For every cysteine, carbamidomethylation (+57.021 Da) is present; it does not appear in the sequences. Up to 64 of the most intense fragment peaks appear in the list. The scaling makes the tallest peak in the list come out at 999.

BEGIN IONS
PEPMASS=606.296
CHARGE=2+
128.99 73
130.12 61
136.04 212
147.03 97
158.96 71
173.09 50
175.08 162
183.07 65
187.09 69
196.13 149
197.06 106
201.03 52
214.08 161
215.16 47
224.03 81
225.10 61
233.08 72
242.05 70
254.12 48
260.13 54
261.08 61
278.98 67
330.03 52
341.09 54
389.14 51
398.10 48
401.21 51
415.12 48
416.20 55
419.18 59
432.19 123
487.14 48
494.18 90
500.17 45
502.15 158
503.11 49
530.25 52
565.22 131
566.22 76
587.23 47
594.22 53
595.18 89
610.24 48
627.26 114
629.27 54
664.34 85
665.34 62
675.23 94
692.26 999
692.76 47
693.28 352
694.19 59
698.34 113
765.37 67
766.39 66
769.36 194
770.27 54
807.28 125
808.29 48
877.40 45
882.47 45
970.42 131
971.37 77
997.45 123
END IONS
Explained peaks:
y5 692.26
imm(Y) 136.04
y1 175.08
a2 214.08
b4-H2O 502.15
y7 970.42
y6 807.28
y3 432.19
y5-NH3 675.23
y4 595.18
b2-H2O 224.03
y7 13C 971.37
imm(W) 158.96
b2 242.05
y6 13C 808.29
y3-NH3 415.12
Ranked matches:
1) QLYDPYWAR [0.99]
Molecular formula: C58H78N14O15; Theoretical neutral mass: 1210.5771 Da; Explained intensity: 42%; Bond coverage: 6 of 8; Source protein: Glycoside hydrolase, family 57 (Tery_0045, Q11AB3); Residues the ladder does not order: Q1-L2, W7-A8

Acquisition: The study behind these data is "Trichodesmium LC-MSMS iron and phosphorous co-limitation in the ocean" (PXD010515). The sample analysed here came from Trichodesmium erythraeum IMS101. Sample conditions: strain: IMS101. The protease used was trypsin. The measurements were made on Orbitrap Fusion. Low-resolution MS/MS; allow 0.5 m/z on fragment masses.